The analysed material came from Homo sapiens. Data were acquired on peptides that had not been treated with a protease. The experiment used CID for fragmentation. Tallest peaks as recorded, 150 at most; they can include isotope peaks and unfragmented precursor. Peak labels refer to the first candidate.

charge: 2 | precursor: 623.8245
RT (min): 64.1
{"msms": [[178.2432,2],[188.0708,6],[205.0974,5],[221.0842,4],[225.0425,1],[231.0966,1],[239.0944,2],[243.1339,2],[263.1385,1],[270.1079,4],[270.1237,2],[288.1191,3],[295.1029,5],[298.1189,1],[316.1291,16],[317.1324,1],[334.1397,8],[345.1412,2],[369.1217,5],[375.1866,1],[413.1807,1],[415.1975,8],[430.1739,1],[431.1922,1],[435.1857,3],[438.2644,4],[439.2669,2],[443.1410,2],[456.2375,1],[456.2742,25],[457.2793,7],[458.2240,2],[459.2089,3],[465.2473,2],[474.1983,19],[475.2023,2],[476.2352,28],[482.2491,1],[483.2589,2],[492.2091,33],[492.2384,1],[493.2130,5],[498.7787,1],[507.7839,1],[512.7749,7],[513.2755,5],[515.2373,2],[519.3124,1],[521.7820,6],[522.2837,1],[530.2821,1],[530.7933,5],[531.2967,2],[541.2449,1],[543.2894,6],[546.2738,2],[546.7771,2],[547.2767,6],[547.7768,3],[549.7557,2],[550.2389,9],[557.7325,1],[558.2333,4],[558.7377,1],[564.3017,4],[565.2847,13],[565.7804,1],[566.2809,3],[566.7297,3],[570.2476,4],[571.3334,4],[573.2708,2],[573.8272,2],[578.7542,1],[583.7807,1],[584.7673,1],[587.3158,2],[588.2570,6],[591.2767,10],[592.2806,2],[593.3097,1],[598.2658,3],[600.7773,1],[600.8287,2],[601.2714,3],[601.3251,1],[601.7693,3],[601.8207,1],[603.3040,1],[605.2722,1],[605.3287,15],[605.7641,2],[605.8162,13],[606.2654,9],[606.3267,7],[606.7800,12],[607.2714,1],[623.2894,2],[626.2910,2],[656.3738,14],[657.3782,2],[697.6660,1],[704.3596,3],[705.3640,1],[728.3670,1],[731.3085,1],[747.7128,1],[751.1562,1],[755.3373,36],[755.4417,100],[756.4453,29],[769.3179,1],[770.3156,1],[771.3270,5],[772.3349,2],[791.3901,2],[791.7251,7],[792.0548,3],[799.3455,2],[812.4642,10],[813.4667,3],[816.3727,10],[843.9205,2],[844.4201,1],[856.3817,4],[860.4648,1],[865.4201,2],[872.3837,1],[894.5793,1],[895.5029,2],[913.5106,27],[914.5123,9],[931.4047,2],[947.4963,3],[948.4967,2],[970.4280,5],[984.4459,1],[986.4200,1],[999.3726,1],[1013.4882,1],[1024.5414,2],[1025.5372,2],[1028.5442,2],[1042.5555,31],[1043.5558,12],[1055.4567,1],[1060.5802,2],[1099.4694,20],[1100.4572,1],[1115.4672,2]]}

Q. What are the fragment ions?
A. y1+ 205.0974 | y2+ 334.1397 | y3+ 435.1857 | y4+ 492.2091 | y5+ 591.2767 | y6+ 704.3596 | y7+ 860.4648 | y8+ 947.4963 | y9+ 1060.5802 | y9++ 530.7933 | b5+ 543.2894 | b6+ 656.3738 | b7+ 755.4417 | b8+ 812.4642 | b9+ 913.5106 | b10+ 1042.5555 | b10++ 521.7820 | y2-H2O+ 316.1291 | y4-H2O+ 474.1983 | y5-H2O+ 573.2708 | y8-H2O++ 465.2473 | b9-H2O+ 895.5029 | b10-H2O+ 1024.5414 | b10-H2O++ 512.7749 | TE internal 231.0966 | EL internal 243.1339 | GTE-H2O internal 270.1079 | GTE internal 288.1191 | y2-H2O+ 13C 317.1324 | y4-H2O+ 13C 475.2023 | y4+ 13C 493.2130 | b10-H2O++ 13C 513.2755 | b10++ 13C 522.2837 | y9++ 13C 531.2967 | y5+ 13C 592.2806 | b6+ 13C 657.3782 | y6+ 13C 705.3640 | b7+ 13C 756.4453 | b8+ 13C 813.4667 | b9+ 13C 914.5123 | y8+ 13C 948.4967 | b10-H2O+ 13C 1025.5372 | b10+ 13C 1043.5558

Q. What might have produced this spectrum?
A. GELSRLVGTEW
How sure: firm
Other possibilities: nothing close

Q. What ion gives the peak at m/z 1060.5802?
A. The signal at m/z 1060.5802 corresponds to y9+, namely the last 9 residues (LSRLVGTEW), charge 1+.

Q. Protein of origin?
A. Protein polybromo-1 (PBRM1, Q86U86), residues 1407 to 1417.